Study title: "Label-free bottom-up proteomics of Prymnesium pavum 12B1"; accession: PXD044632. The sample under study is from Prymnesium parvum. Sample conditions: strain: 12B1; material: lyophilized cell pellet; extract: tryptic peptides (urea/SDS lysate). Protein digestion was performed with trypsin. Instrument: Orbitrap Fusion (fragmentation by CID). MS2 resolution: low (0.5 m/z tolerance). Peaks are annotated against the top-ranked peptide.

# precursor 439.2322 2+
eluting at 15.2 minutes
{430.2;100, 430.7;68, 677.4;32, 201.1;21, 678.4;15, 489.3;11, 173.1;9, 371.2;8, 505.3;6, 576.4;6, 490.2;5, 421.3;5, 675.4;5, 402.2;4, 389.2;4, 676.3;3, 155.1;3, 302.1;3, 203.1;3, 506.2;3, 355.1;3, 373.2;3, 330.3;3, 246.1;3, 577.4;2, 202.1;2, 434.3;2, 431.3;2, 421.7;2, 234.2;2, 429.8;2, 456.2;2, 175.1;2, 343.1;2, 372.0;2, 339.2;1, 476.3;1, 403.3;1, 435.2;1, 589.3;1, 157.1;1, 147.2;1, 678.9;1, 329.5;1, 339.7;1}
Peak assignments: 147.2: y1, 173.1: a2, 201.1: b2, 302.1: b3, 355.1: b4-H2O, 373.2: b4, 430.2: parent-H2O^2, 434.3: y4, 505.3: y5, 506.2: y5 13C, 576.4: y6, 577.4: y6 13C, 677.4: y7, 678.4: y7 13C
Assignment: AETAASLSK (0.99)
Modified residues: none
Molecular formula: C36H64N10O15
Calculated monoisotopic mass: 876.4553 Da
Error: -6.2 ppm
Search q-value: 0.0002
Protein match: PSI-F (AB1Y20_001392, A0AB34KCF5)
Residues: 39-47